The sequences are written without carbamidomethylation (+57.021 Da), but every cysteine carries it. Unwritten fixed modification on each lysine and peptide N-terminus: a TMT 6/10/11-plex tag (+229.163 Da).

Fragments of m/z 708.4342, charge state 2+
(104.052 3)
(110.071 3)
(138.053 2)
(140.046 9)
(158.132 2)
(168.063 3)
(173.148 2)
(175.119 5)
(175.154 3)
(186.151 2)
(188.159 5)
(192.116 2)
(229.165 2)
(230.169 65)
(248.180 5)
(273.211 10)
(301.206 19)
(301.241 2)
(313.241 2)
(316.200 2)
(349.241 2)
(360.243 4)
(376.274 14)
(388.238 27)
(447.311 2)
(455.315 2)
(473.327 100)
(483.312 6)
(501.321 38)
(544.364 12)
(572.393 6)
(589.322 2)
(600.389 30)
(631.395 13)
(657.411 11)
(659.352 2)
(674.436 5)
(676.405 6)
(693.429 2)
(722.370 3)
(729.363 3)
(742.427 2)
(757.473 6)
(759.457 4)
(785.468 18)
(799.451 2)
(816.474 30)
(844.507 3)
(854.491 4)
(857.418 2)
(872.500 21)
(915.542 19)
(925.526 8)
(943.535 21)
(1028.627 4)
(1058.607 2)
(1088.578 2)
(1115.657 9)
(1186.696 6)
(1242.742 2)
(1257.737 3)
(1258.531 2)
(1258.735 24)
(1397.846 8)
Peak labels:
ion	m/z
y1 +K	376.274
y2 +P	473.327
y3 +A	544.364
y4 +S	631.395
y5 +Q	759.457
y6 +G	816.474
y7 +V	915.542
y8 +L	1028.627
y9 +S	1115.657
b1 +A	301.206
b2 +S	388.238
b3 +L	501.321
b4 +V	600.389
b5 +G	657.411
b6 +Q	785.468
b7 +S	872.500
b8 +A	943.535
y2-H2O	455.315
y5-NH3	742.427
y6-NH3	799.451
b3-H2O	483.312
b7-H2O	854.491
b8-H2O	925.526
a1	273.211
a2	360.243
a4	572.393
a6	757.473
a7	844.507
tag ion	230.169
Shortlist:
- ASLVGQSAPK, 0.99
Chemical formula: C57[13C]8H112N14[15N]2O18
Monoisotopic mass: 1414.8550 Da
Precursor error: -0.8 ppm
Protein match: Nucleolar protein 58 (NEMVEDRAFT_v1g238448, A7RI45)
Protein positions: 345-354
Species: Nematostella vectensis
Specificity: one end was not made by the enzyme
Stretches of unproven order: none

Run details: Source organism: Nematostella vectensis. Sample details: material: decellularized mesoglea (extracellular matrix). Digest: trypsin. Source instrument: Q Exactive.